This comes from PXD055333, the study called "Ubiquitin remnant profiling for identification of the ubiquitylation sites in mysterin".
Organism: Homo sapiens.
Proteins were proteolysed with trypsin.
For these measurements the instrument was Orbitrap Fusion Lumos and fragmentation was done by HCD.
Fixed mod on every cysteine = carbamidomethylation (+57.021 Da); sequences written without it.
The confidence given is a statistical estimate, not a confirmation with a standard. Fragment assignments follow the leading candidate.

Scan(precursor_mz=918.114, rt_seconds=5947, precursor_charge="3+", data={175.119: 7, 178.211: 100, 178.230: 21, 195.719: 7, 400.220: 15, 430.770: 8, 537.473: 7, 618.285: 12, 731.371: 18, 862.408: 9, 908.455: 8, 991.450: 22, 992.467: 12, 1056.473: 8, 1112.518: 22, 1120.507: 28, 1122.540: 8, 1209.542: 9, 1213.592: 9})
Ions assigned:
| m/z | ion |
|---|---|
| 175.119 | y1+ +R |
| 618.285 | y5+ |
| 731.371 | y6+ +L |
| 862.408 | y7+ +M |
| 991.450 | y8+ +E |
| 1120.507 | y9+ +E |
| 400.220 | b4+ |
Top hit: VTQAIQSFCLEK(+114.04)IEEMLENAER (probable)
Molecular formula: C116H190N32O41S2; Intensity explained: 33%; Backbone bonds with an ion: 7 of 21; Measured neutral mass: 2751.320 Da